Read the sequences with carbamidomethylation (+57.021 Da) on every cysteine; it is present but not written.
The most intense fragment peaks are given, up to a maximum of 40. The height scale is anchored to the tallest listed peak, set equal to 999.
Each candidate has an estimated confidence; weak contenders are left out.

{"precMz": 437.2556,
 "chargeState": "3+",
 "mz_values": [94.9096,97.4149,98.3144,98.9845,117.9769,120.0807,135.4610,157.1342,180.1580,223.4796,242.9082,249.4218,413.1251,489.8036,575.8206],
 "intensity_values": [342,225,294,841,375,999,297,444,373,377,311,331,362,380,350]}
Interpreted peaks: 489.8036 is y9(2+), 157.1342 is a2
Sequences that fit: {"LAM[Oxidation]HAIAAAIRR": "60%"}

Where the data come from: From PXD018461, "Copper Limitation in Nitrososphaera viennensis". Organism of origin: Nitrososphaera viennensis EN76. Sample conditions: strain: EN76; material: cells; treatment: copper limitation (TETA chelator); time: 13 days; extract: TRIzol protein extract. Digested with trypsin. Analysis was carried out on Q Exactive Plus. Multiply charged fragments may be listed at their singly charged m/z, since the data were charge-deconvoluted.